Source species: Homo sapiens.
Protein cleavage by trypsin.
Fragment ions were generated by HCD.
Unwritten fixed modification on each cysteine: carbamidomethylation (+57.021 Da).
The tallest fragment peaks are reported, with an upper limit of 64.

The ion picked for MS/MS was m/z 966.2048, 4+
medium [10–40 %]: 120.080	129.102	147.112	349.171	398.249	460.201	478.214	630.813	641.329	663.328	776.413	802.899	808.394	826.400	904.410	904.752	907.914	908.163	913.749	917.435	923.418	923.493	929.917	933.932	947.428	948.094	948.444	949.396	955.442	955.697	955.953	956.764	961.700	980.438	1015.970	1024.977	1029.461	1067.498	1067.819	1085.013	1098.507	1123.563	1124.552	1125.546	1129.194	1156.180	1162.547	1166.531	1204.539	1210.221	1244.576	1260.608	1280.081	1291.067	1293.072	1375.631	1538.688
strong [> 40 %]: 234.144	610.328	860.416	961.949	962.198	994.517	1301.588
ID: [Carbamyl]-VVRPDSELGERPPEDNQSFQYDHEAFLGKEDSK
Estimated probability: 99%
PTMs: carbamylation on the N-terminus | Calculated mass: 3860.7878 Da | Bonds covered: 22 of 32 | Protein match: Reticulocalbin-1 (RCN1, Q15293) | Location: 38-70 | Species: Homo sapiens | Order taken from the database: V1-R3, P4-D5, S6-E7, L8-E10, P12-E14, Q17-S18, G28-K29
Marked peaks: imm F = 120.080; y1-H2O = 129.102; y1 = 147.112; y2 = 234.144; y3 = 349.171; b3 = 398.249; y4-H2O = 460.201; y4 = 478.214; b5 = 610.328; y11^2+ = 630.813; b11^2+ = 641.329; y6 = 663.328; y7 = 776.413; b14^2+ = 802.899; b7-H2O = 808.394; b7 = 826.400; b15^2+ = 860.416; b23^3+ = 913.749; b16^2+ = 917.435; y8 = 923.493; b24^3+ = 956.764; prec-H2O^4+ = 961.700; prec-NH3^4+ = 961.949; prec-NH3^4+ 13C = 962.198; b25^3+ = 980.438; y9 = 994.517; b18-H2O^2+ = 1015.970; b18^2+ = 1024.977; b26^3+ = 1029.461; b19^2+ = 1098.507; y10 = 1123.563; b10 = 1125.546; b20^2+ = 1162.547; b31^3+ = 1210.221; y11 = 1260.608; y22^2+ = 1291.067; b22-NH3^2+ = 1293.072; b22^2+ = 1301.588; y12 = 1375.631; y13 = 1538.688